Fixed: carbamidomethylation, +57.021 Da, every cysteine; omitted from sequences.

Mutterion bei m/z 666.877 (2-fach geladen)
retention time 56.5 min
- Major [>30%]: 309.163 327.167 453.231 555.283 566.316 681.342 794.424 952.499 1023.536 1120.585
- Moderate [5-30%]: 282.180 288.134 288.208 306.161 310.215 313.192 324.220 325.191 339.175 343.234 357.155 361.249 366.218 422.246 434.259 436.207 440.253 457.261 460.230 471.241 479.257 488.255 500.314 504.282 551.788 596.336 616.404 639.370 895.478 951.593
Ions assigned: y2 +MR = 306.161, y3 +F = 453.231, y4 +L = 566.316, y5 +D = 681.342, y6 +L = 794.424, y7 +T = 895.478, y8 +G = 952.499, y9 +A = 1023.536, y10 +P = 1120.585, b3 +LVP = 310.215, y3-NH3 = 436.207, y10-H2O^2+ = 551.788, internal-VPAG = 325.191, internal-PAGT = 327.167, internal-PAGTL = 440.253, internal-PAGTLD = 555.283
What it could be:
1. LVPAGTLDLFMR	firm, 99%
Formula: C61H101N15O16S
Backbone bonds with an ion: 9 of 11
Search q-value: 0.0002
Residues whose order the peaks leave open: L1-V2, M11-R12

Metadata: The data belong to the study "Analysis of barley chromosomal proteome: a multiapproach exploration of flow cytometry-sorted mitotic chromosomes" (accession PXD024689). The origin of the sample is Hordeum vulgare. Formaldehyde-fixed flow-sorted chromosomes were decrosslinked by heat, DNA digested by nuclease, proteins digested with trypsin in-gel or in-solution, peptides fractionated by SCX or reversed-phase microgradient, then nanoLC-MS/MS on a maXis UHR-Q-TOF, top-5 data-dependent CID. The sample: strain: Morex. Cleavage enzyme: trypsin. MS used: maXis.